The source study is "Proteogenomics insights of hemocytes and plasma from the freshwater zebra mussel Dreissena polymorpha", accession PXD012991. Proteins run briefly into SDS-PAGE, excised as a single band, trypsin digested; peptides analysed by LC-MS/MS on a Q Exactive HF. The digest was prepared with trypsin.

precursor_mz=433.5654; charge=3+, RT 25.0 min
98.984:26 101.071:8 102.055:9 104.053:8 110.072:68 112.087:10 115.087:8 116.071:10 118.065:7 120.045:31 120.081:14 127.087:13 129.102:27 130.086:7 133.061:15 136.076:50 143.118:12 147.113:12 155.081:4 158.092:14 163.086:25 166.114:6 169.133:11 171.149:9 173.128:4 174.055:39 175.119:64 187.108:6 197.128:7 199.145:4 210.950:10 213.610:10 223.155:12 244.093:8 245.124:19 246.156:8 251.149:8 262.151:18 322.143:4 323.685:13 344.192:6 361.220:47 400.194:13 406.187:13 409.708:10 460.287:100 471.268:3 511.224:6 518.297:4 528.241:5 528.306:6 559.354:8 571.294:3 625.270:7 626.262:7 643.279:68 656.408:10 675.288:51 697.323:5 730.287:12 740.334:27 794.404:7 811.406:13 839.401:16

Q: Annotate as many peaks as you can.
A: 175.119 y1 +R | 262.151 y2 +S | 361.220 y3 +V | 460.287 y4 +V | 559.354 y5 +V | 656.408 y6 +P | 528.306 y10 2+ | 244.093 b2 +DQ | 643.279 b6 | 322.143 b6 2+ | 740.334 b7 +P | 839.401 b8 +V | 158.092 y1-NH3 | 245.124 y2-NH3 | 344.192 y3-NH3 | 511.224 b5-NH3 | 625.270 b6-H2O | 811.406 a8 | 400.194 int(ARGD) | 101.071 imm Q | 112.087 imm R-NH3

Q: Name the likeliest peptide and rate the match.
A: DQARGDPVVVSR (0.99)